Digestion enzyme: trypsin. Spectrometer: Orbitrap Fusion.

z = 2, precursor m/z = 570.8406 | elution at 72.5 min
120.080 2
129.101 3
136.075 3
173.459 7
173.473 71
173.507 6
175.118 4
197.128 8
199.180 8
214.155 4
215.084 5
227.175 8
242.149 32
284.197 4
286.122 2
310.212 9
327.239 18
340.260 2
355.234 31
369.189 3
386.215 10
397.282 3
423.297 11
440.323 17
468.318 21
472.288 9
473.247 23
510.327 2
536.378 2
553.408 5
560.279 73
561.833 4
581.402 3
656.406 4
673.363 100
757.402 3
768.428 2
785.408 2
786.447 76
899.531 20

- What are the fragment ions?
  175.118: y1
199.180: int LL-CO
214.155: a3
227.175: int LL
242.149: b3
284.197: int GLL
327.239: a4
340.260: int LLL
355.234: b4
369.189: y3-NH3
386.215: y3
397.282: int GLLL
440.323: a5
468.318: b5
473.247: y4
553.408: a6
560.279: y5
561.833: precursor-H2O++
581.402: b6
673.363: y6
786.447: y7
899.531: y8

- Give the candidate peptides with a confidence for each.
  #1 AGLLLLSSPNR (confidence 99%)